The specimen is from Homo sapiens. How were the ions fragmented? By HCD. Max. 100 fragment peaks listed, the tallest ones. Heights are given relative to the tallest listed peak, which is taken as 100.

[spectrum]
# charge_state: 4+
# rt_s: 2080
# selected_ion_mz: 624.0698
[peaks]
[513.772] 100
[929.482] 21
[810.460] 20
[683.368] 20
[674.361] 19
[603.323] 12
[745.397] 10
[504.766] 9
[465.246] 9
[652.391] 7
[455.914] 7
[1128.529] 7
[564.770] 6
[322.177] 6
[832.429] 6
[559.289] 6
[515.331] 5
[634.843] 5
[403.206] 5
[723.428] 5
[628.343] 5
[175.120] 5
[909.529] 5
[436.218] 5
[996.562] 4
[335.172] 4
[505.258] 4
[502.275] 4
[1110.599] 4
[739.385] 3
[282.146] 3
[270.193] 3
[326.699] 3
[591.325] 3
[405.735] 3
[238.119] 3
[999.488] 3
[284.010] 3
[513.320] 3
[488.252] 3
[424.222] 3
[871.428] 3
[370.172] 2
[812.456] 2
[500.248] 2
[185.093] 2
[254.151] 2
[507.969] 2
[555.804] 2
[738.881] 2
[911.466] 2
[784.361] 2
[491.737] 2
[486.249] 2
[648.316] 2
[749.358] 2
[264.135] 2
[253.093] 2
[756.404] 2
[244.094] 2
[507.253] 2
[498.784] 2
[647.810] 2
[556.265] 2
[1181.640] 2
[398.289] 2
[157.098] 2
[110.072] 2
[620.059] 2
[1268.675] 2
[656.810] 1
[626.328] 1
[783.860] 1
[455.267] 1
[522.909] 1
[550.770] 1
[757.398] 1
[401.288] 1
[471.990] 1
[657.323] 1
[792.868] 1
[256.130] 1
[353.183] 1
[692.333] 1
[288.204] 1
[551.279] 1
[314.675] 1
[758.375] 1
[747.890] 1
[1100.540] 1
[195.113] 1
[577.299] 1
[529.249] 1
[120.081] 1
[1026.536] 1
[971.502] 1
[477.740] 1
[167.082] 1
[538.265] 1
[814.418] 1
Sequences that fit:
  RLKDDQDGAEPSANSVSAHNLLR	very strong
Modifications: none
Calculated mass: 2492.2368 Da
Precursor error: +5.3 ppm
Cleavages seen: 20 of 22
Protein match: Spermatogenesis-associated protein 20 (SPATA20, Q8TB22)
Observed mass: 2492.250 Da
Assigned peaks: Imm-H = 110.072, internal PS-CO = 157.098, internal PS-H2O = 167.082, y1 = 175.120, internal PS = 185.093, internal PSA-H2O = 238.119, internal DQ = 244.094, internal PSA = 256.130, b2 = 270.193, y2 = 288.204, b5++ = 314.675, y5++ = 326.699, internal PSAN = 370.172, b3 = 398.289, y3 = 401.288, y7++ = 405.735, b7++ = 436.218, y8++ = 455.267, y13+++ = 455.914, b9-NH3++ = 491.737, y9++ = 498.784, b9++ = 500.248, b4 = 513.320, y4 = 515.331, y10++ = 555.804, b10++ = 564.770, y11++ = 591.325, y12-NH3++ = 626.328, b5 = 628.343, y12++ = 634.843, b12-H2O++ = 647.810, b12-H2O++ isotope = 648.316, y5 = 652.391, b12++ = 656.810, y13-H2O++ = 674.361, y13++ = 683.368, b13++ = 692.333, y6 = 723.428, y14-H2O++ = 738.881, y14-H2O++ isotope = 739.385, y14++ = 747.890, b14++ = 749.358, b6 = 756.404, b15-H2O++ = 783.860, b15-NH3++ = 784.361, b15++ = 792.868, y7 = 810.460, b7 = 871.428, y8 = 909.529, y9 = 996.562, b9 = 999.488, a10 = 1100.540, y10 = 1110.599, b10 = 1128.529, y11 = 1181.640, y12 = 1268.675